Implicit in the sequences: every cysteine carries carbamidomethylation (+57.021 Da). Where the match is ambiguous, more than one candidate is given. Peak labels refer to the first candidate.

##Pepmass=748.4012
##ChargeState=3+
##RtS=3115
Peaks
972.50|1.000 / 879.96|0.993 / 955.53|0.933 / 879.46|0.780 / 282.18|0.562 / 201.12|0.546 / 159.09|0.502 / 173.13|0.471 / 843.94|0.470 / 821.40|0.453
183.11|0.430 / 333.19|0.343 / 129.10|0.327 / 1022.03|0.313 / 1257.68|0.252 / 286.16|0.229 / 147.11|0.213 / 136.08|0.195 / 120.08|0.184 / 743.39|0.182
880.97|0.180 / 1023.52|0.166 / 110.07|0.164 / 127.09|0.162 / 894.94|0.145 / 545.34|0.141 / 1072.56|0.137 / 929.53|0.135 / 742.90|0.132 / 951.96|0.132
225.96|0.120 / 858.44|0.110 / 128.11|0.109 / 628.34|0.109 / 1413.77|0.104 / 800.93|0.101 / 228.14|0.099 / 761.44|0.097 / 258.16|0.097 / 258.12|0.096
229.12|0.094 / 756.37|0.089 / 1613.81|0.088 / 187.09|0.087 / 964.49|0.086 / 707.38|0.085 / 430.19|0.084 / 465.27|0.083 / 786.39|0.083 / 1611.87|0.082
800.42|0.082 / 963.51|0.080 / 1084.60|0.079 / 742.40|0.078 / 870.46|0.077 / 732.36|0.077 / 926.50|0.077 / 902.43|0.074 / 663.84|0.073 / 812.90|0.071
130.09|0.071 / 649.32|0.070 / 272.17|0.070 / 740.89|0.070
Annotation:
ion	m/z
y1-H2O	129.10
y1-NH3	130.09
y1	147.11
imm(W)	159.09
a2	173.13
b2-H2O	183.11
b2	201.12
internal AGV	228.14
internal DL	229.12
internal WA	258.12
internal VW-CO	258.16
b3-H2O	282.18
internal VW	286.16
y2	333.19
y4	545.34
y13++	707.38
parent-H2O+++	742.40
y14++	742.90
y15++	800.42
y16++	843.94
y17-H2O++	870.46
y17++	879.46
y17++ isotope	879.96
y8	955.53
y18-H2O++	963.51
y18++	972.50
y19++	1022.03
y20++	1072.56
y11	1257.68
y13	1413.77
Assignment: VTVWASDAGVSSKPPTDLVWK [fairly high, 90%]
Chemical formula: C103H159N25O31
Calculated monoisotopic mass: 2242.1634 Da
Mass error: +8.2 ppm
Explained intensity: 70%
Bond coverage: 13 of 20
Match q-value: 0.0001
Source protein: Lamin B1 (lmnb1, A0A8D3A4T1)
Position in protein: 519-539
Precursor neutral mass: 2242.182 Da
Residues the ladder does not order: G9-V10, S11-K13, P14-D17, L18-V19

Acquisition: The sample was obtained from Scophthalmus maximus. Turbot were injected intraperitoneally with PBS, live Edwardsiella piscicida EIB202, or inactivated EIB202 to test how immune stimulation changes the liver lipid droplet proteome. Liver lipid droplets were isolated 48 hours after injection and analysed by label-free quantitative proteomics. Sample conditions: material: liver lipid droplets; time: 48 hours post-injection; treatment: PBS injection (control). Protease: trypsin. Instrument: Q Exactive HF (fragmentation by HCD).